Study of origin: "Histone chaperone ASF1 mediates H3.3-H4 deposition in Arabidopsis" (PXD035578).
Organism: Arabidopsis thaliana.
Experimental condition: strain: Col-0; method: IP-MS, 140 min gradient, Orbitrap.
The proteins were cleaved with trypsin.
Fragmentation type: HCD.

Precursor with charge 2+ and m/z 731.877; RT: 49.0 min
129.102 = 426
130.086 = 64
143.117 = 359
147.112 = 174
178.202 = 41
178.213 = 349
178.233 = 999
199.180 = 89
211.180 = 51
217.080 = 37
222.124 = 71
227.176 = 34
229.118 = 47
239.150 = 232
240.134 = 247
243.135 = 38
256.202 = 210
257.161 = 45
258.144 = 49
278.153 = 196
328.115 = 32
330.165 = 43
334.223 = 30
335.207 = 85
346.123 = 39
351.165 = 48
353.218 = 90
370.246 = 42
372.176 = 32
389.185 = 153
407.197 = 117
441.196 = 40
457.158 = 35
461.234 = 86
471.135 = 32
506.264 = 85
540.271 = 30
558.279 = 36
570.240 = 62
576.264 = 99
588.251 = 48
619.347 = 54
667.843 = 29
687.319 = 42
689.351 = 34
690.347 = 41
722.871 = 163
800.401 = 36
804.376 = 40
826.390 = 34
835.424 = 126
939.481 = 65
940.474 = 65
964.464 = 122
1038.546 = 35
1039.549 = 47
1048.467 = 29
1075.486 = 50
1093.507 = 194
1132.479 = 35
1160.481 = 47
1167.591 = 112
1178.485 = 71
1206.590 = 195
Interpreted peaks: 129.10 y1-H2O; 130.09 y1-NH3; 147.11 y1; 217.08 int ES; 229.12 int VE; 239.15 b2-H2O; 240.13 b2-NH3; 243.14 int LE; 257.16 b2; 278.15 y2; 328.12 int EES-H2O; 330.17 int SEL; 346.12 int EES; 353.22 b3-NH3; 370.25 b3; 372.18 int LEE; 389.19 y3-H2O; 407.20 y3; 506.26 y4; 619.35 y5; 667.84 y11++; 722.87 p-H2O++; 826.39 b7-H2O; 835.42 y7; 939.48 b8-H2O; 964.46 y8; 1038.55 b9-H2O; 1093.51 y9; 1167.59 b10-H2O; 1206.59 y10
Peptide: QKLEESELVEMK
ID confidence: very high
Mods: none
Elemental formula: C62H107N15O23S
Calculated monoisotopic mass: 1461.7385 Da
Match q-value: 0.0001
Observed mass: 1461.739 Da
Stretches of unproven order: S6-E7